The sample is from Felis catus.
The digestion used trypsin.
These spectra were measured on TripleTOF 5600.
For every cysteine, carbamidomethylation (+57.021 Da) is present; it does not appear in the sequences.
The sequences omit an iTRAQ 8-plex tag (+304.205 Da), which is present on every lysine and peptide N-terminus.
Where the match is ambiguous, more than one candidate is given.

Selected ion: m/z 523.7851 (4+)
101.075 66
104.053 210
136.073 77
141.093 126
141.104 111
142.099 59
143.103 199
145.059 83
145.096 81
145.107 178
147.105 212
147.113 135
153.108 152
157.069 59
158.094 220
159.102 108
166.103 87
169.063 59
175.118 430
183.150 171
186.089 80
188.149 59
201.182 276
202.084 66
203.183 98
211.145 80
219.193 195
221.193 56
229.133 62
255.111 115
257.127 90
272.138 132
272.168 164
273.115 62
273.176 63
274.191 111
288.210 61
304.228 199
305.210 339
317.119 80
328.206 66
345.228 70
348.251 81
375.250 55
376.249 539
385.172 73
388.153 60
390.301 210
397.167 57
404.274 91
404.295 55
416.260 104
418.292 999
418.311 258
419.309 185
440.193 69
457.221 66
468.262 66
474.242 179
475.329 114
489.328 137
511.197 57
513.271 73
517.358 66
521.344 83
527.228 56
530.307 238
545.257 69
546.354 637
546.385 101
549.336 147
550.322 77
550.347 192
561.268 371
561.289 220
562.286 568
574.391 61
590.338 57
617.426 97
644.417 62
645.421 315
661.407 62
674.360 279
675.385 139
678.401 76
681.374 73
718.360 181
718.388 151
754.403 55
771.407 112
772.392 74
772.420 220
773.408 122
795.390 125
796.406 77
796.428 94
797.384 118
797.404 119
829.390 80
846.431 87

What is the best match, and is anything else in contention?
- AIGVLTSGGDAQGMNAAVR (prob. 99%)

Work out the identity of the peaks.
104.053: M immonium
158.094: y1-NH3
175.118: y1
274.191: y2
305.210: intact tag
345.228: y3
348.251: a1
376.249: b1
416.260: y4
489.328: b2
513.271: y5-NH3
530.307: y5
545.257: y11^2+
546.354: b3
617.426: a4
645.421: b4
718.360: y7
829.390: y8-NH3
846.431: y8
Probably mixed in: LMMDPLSGQNR [z=3] - y4 474.242, b2 549.336, y5 561.268, y6 674.360, y7 771.407